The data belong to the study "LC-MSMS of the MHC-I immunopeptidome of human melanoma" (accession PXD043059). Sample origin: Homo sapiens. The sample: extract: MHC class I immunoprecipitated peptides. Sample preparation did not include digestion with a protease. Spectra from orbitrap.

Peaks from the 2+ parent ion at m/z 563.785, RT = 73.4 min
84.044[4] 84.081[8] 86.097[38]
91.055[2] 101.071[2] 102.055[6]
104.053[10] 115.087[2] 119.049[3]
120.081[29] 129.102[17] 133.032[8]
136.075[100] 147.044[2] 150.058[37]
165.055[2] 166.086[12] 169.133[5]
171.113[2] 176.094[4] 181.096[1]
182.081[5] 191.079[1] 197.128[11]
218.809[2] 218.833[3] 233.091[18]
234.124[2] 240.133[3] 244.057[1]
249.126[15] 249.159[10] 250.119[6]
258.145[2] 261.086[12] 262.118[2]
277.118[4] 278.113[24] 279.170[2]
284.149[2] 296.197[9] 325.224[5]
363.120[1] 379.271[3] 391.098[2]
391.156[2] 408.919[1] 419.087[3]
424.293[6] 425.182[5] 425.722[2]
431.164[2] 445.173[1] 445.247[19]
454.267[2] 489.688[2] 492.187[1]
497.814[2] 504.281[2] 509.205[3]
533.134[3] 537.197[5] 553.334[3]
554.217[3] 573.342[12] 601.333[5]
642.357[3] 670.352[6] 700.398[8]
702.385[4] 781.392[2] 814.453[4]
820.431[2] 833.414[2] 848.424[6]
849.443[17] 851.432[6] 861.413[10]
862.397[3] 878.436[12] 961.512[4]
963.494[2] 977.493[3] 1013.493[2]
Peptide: YNFEKPVVM
Conf.: 0.99
Not ruled out: none in contention
PTMs: none; Formula: C53H79N11O14S; Calculated monoisotopic mass: 1125.5529 Da; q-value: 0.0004; Protein match: Origin recognition complex subunit 4 (ORC4, O43929); Residues: 365-373; Taxon: Homo sapiens; Measured neutral mass: 1125.555 Da; Order not fixed by the main ion series: P6-V7
Peaks accounted for: Imm-E-H2O = 84.044; Imm-K-NH3 = 84.081; Imm-E = 102.055; Imm-M = 104.053; Imm-F = 120.081; Imm-Y = 136.075; y1 = 150.058; int(PV-CO) = 169.133; int(PV) = 197.128; int(NF-CO) = 234.124; int(EK-H2O) = 240.133; y2 = 249.126; a2 = 250.119; int(EK) = 258.145; b2-NH3 = 261.086; int(NF) = 262.118; int(FE) = 277.118; b2 = 278.113; int(PVV) = 296.197; int(KPV) = 325.224; int(KPVV) = 424.293; b3 = 425.182; y4 = 445.247; int(EKPV) = 454.267; b4-NH3 = 537.197; b4 = 554.217; y5 = 573.342; y6 = 702.385; y7 = 849.443; b7-NH3 = 861.413; b7 = 878.436; y8 = 963.494